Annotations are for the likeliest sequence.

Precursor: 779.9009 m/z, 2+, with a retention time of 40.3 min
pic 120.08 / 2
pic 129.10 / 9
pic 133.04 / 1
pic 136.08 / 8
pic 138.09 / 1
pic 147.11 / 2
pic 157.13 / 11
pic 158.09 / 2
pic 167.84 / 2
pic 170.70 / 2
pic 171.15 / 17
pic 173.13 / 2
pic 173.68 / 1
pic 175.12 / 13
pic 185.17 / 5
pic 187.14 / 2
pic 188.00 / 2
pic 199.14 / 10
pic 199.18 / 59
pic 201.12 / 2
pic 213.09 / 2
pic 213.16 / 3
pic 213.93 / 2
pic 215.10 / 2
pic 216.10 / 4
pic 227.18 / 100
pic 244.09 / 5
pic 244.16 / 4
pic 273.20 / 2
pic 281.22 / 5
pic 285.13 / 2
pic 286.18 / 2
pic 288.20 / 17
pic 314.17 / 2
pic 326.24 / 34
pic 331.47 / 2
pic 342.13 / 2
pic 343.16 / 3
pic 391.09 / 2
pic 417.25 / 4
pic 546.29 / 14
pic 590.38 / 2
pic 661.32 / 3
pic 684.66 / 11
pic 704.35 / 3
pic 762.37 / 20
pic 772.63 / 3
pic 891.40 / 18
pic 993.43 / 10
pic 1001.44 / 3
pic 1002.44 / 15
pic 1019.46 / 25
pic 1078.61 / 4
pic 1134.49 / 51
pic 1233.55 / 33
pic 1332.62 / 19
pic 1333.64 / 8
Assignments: 158.09 y1-NH3 | 171.15 int VV-CO | 175.12 y1 | 185.17 int LV-CO | 199.14 int VV | 199.18 a2 | 213.16 int LV | 215.10 int VD | 216.10 int DQ-CO | 227.18 b2 | 244.09 int DQ | 288.20 y2 | 314.17 int VVD | 326.24 b3 | 343.16 int VDQ | 417.25 y3 | 546.29 y4 | 661.32 y5 | 762.37 y6 | 891.40 y7 | 1001.44 y8-H2O | 1002.44 y8-NH3 | 1019.46 y8 | 1134.49 y9 | 1233.55 y10 | 1332.62 y11
Candidates: {"LLVVDQETDEELR": "very strong, 99%"}
Mods: none | Bonds covered: 11 of 12 | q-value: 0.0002 | Source protein: Na(+)/H(+) exchange regulatory cofactor NHE-RF2 (NHERF2, Q15599) | Position in protein: 85-97 | Neutral mass: 1557.787 Da | Residues the ladder does not order: none

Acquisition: The study's record names Homo sapiens and Mus musculus. Sample details: material: cerebrospinal fluid extracellular vesicles; extract: phosphatidylserine affinity capture (MagCapture), in-gel digestion. Digestion was done with trypsin. Spectra were recorded on Q Exactive HF using HCD fragmentation.